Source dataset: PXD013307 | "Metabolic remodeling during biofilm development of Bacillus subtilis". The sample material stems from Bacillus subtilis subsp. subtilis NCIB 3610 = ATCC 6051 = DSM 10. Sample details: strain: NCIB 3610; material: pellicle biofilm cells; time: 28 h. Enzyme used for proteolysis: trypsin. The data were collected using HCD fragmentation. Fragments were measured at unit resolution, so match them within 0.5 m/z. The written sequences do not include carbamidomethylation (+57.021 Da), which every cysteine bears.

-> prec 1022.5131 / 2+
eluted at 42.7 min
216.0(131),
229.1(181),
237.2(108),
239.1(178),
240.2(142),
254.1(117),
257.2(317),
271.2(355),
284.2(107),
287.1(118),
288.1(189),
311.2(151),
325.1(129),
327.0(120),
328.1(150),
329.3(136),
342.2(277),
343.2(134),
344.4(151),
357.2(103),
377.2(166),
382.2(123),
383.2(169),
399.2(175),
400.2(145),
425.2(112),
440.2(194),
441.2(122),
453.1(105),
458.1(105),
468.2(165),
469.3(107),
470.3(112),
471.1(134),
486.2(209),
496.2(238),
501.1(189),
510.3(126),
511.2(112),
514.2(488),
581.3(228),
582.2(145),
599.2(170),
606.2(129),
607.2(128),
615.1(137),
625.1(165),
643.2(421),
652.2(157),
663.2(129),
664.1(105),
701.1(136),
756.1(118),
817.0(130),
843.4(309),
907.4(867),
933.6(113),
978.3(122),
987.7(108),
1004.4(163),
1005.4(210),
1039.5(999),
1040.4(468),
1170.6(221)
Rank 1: AAQQSLAFGMPVSIEHTEK (99%)
Cleavages seen: 10 of 18
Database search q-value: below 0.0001
Protein's organism: Bacillus subtilis
Observed mass: 2043.012 Da
Explained peaks:
- b3-NH3, 254.1
- b3, 271.2
- y3, 377.2
- b4-NH3, 382.2
- b4, 399.2
- b5-H2O, 468.2
- b5, 486.2
- y4-H2O, 496.2
- y4, 514.2
- b6-H2O, 581.3
- b6, 599.2
- y5, 643.2
- b7-H2O, 652.2
- y7, 843.4
- b10, 1005.4
- y9, 1039.5
- y9 isotope, 1040.4
- y10, 1170.6